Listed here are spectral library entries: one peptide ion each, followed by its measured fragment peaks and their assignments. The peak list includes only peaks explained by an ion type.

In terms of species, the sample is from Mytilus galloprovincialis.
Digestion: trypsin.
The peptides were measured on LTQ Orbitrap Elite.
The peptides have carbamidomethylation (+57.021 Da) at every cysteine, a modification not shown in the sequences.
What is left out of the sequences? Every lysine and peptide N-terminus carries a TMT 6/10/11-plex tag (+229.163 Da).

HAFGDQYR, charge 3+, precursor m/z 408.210
[
101.071 | 6 immonium Q
110.071 | 5 immonium H
112.087 | 2 immonium R-NH3
120.081 | 100 immonium F
136.076 | 11 immonium Y
173.056 | 5 internal GD
175.119 | 30 y1
184.118 | 3 b1²⁺
205.097 | 2 internal FG
230.170 | 53 cleaved tag
244.093 | 3 internal DQ
301.114 | 7 internal GDQ
321.156 | 12 y2-NH3
338.183 | 8 y2
339.234 | 21 a1
367.229 | 90 b1
410.271 | 9 a2
438.267 | 35 b2
448.231 | 3 y3-H2O
449.214 | 10 y3-NH3
466.241 | 26 y3
581.269 | 10 y4
620.277 | 2 y5-H2O
621.262 | 4 y5-NH3
638.290 | 52 y5
785.359 | 14 y6
856.390 | 3 y7
]
Assignment confidence: 99%

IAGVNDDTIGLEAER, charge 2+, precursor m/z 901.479
[
175.119 | 50 y1
230.170 | 85 cleaved tag
315.261 | 25 a1
787.438 | 32 y7
888.477 | 73 y8
1003.506 | 57 y9
1185.643 | 48 b10
1388.673 | 41 y13
1459.687 | 100 y14
]
Assignment confidence: 99%